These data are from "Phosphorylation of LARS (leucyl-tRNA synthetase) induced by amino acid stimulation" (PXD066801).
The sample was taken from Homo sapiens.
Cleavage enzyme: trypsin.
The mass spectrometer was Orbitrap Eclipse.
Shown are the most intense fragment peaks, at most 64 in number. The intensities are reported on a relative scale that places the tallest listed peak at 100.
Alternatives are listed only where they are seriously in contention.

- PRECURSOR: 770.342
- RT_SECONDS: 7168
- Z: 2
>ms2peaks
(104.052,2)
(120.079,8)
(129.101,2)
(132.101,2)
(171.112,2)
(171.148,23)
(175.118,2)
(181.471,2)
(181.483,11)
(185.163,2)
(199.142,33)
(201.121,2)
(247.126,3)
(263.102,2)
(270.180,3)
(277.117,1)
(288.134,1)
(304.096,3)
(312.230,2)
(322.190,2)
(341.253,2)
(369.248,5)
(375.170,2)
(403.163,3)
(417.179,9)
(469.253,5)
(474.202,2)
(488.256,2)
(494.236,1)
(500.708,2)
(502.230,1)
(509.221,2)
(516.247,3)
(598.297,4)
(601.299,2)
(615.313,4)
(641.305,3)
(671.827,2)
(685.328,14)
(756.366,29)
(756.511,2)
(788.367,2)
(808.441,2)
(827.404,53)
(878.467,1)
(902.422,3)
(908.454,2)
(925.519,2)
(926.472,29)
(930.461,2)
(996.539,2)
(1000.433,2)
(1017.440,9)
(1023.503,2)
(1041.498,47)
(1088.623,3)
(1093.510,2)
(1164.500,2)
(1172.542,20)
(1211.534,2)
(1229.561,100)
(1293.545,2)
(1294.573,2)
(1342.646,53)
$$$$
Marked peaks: 132.101 y(1); 247.126 y(2); 171.112 b(2); 494.236 b(5); 641.305 b(6); 788.367 b(7); 902.422 b(8); 1017.440 b(9); 509.221 b(9)++; 1164.500 b(10); 1293.545 b(11); 500.708 b(9)-NH3++; 120.079 Imm-F
Proposed peptides: {"AVHADFFNDFEDL": "very likely, 90%"}
Modifications: none | Theoretical neutral mass: 1538.6678 Da | Backbone bonds with an ion: 9 of 12 | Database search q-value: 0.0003 | Specificity: one end was not made by the enzyme | Order not shown by the fragments: A1-V2, H3-D5